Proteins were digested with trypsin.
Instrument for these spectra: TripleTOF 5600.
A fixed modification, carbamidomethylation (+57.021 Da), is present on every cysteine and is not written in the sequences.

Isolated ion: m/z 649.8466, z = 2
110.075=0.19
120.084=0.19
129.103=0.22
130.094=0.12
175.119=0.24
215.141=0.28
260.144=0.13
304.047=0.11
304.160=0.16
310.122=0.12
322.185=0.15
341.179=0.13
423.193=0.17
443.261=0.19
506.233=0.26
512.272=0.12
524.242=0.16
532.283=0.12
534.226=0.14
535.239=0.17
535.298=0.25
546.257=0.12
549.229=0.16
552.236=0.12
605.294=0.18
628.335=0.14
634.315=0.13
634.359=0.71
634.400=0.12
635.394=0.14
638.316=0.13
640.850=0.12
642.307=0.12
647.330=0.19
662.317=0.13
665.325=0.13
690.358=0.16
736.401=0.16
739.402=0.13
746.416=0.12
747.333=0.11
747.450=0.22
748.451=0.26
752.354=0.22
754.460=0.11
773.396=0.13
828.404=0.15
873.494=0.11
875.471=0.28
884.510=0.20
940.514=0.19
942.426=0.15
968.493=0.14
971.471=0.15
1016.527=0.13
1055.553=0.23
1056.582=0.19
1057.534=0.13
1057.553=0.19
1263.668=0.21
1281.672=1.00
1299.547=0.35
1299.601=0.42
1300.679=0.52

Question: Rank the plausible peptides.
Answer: EIGDHLVNVFR (firm)

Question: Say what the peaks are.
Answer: 634.36 y5, 215.14 a2, 535.30 y4, 175.12 y1, 747.45 y6, 884.51 y7, 524.24 a5, 322.19 y2, 534.23 b5-H2O, 665.33 b6, 552.24 b5

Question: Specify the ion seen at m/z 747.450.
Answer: Peak at m/z 747.450, assigned y6: the last 6 residues (LVNVFR), charge 1+.

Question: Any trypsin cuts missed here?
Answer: It has none.

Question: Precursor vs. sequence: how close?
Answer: The theoretical m/z is 649.8462, which gives an error of +0.6 ppm.